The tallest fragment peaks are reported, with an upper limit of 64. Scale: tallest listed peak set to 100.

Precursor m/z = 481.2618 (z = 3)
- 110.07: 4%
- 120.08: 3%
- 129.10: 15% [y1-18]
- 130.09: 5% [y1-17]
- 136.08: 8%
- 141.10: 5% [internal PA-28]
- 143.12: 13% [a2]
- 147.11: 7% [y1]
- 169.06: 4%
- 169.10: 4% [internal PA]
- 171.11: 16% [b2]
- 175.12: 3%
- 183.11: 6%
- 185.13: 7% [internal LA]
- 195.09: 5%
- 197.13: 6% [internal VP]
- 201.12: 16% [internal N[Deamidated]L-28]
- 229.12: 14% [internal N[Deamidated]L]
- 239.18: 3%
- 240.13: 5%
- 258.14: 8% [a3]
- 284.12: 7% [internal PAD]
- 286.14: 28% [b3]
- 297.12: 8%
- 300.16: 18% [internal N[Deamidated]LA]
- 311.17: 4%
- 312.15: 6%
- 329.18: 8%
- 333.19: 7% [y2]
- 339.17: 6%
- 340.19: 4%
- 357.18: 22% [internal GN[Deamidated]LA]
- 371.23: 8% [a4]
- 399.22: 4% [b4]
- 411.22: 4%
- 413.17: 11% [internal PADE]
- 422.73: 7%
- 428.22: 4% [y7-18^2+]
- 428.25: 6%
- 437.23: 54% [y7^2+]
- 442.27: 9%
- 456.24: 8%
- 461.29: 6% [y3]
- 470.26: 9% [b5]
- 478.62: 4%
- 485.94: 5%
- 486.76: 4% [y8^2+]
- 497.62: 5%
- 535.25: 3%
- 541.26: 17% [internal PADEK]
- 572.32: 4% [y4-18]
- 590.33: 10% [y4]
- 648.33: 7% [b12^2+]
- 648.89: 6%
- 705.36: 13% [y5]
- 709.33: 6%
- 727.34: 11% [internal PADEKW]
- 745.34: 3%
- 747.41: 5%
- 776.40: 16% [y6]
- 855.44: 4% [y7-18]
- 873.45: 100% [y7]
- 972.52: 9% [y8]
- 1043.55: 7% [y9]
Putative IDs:
#1 LGN[Deamidated]LAVPADEKWK 99%
Taxon: Homo sapiens
Precursor neutral mass: 1440.764 Da

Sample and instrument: Source organism: Homo sapiens. The protein sample was treated with trypsin for digestion. Fragment ions were generated by HCD.